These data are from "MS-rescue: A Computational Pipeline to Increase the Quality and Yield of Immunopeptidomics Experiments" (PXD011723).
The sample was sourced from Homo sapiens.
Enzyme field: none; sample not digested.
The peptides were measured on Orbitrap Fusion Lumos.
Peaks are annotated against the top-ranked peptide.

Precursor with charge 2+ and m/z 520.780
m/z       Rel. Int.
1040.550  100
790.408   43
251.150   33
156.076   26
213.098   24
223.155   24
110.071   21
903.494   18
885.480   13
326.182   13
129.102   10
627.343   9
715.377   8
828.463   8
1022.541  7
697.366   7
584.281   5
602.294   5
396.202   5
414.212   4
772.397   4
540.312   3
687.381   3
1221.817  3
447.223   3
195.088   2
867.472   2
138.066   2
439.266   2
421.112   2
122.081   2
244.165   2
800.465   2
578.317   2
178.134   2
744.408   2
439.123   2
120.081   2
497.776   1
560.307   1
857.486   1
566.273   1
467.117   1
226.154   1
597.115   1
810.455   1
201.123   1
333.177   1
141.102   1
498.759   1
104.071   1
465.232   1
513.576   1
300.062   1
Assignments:
ion	m/z
y1	156.076
y2	213.098
y3	326.182
y4	439.266
y5	540.312
y6	627.343
y7	790.408
y8	903.494
b2	251.150
b3	414.212
b5	602.294
b6	715.377
b7	828.463
b8	885.480
y1-H2O	138.066
y2-H2O	195.088
y7-H2O	772.397
b3-H2O	396.202
b5-H2O	584.281
b6-H2O	697.366
b7-H2O	810.455
b8-H2O	867.472
a2	223.155
a6	687.381
a7	800.465
a8	857.486
precursor	1040.550
LYST internal	465.232
immonium H	110.071
Best match: HLYSTILGH
Probability correct: 0.99
Not ruled out: none
Calculated mass: 1039.5451 Da
Protein match: Transmembrane protein 248 (TMEM248, Q9NWD8)
Position in protein: 135-143
Residues the ladder does not order: none